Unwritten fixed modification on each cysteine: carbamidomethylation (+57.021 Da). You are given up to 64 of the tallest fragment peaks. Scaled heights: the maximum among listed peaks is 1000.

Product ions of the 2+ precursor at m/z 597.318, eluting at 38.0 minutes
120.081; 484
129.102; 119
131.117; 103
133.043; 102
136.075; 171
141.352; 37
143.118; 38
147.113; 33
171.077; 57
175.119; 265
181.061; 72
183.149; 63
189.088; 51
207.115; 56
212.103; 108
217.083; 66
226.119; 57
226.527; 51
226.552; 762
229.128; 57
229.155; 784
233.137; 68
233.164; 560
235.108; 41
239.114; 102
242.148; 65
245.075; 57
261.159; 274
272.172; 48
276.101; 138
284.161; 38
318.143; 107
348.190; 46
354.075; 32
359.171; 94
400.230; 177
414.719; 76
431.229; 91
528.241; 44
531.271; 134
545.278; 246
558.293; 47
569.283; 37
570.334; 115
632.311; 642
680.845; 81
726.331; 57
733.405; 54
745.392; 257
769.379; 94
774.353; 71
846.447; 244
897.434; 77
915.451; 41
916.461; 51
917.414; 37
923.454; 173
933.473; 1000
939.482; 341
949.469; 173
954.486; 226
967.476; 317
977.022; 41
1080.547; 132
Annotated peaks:
175.119 → y1
431.229 → y3
545.278 → y5
632.311 → y6
745.392 → y7
846.447 → y8
933.473 → y9
1080.547 → y10
261.159 → b2
348.190 → b3
414.719 → y8-18^2+
915.451 → y9-18
233.164 → a2
171.077 → int ST-18
189.088 → int ST
207.115 → int FS-28
235.108 → int FS
120.081 → imm(F)
Best match: IFSTLSGGQQR
Match confidence: near certain
Matched intensity: 44%
Source protein: ABC transporter ATP-binding protein (CBS1_04375, A0ABX5QRH6)
Taxon: Fervidobacterium changbaicum
Observed mass: 1192.621 Da
Order taken from the database: none

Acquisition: In terms of species, the sample is from Fervidobacterium changbaicum. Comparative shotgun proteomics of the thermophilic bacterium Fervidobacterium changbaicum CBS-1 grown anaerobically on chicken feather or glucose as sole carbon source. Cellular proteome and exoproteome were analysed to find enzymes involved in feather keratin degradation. Sample details: strain: CBS-1; genome: CP026721. Protease used: trypsin. What were the spectra measured on? Orbitrap Exploris 480.